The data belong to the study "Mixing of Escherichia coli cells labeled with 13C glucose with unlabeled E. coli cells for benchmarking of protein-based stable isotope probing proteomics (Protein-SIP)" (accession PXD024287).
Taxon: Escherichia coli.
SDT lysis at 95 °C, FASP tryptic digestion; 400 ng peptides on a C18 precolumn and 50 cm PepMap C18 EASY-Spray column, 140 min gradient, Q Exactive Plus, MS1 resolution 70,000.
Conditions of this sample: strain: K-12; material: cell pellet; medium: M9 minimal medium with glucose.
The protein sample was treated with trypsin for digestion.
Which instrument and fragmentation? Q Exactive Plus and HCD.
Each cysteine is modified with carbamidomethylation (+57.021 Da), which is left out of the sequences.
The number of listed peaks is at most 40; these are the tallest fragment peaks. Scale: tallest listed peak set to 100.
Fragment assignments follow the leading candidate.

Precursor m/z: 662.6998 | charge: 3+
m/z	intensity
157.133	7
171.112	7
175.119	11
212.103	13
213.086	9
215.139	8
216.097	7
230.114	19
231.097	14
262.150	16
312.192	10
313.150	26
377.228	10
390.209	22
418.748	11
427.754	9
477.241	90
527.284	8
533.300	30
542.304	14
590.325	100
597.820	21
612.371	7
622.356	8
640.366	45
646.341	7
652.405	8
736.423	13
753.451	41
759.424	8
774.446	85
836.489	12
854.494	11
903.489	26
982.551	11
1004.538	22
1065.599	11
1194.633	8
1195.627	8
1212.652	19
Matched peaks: y5 at 590.325, y4 at 477.241, y7 at 774.446, b6 at 640.366, b7 at 753.451, y8 at 903.489, y3 at 390.209, y9 at 1004.538, b11 at 1212.652, int. TQ at 230.114, y2 at 262.150, int. TE at 231.097, b7-NH3 at 736.423, int. TQ-H2O at 212.103, b8-H2O at 836.489, y1 at 175.119, b10-H2O at 1065.599, b8 at 854.494, b9 at 982.551, b3 at 312.192, int. TE-H2O at 213.086, b11-NH3 at 1195.627, int. PITNLI at 652.405, b5 at 527.284, b6-H2O at 622.356, b11-H2O at 1194.633, int. IT at 215.139, a2 at 171.112, int. TN at 216.097, a6 at 612.371
Candidates, best first:
- TPITNLITQTEIALSQSR: strong, 95%
PTMs: none | Molecular formula: C85H148N24O30 | Calculated monoisotopic mass: 1985.0793 Da | Error: -0.9 ppm | Matched intensity: 82% | Bonds covered: 13 of 17 | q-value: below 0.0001 | Species: Escherichia coli | Precursor neutral mass: 1985.078 Da | Order not fixed by the main ion series: T1-I3, T4-N5, I12-A13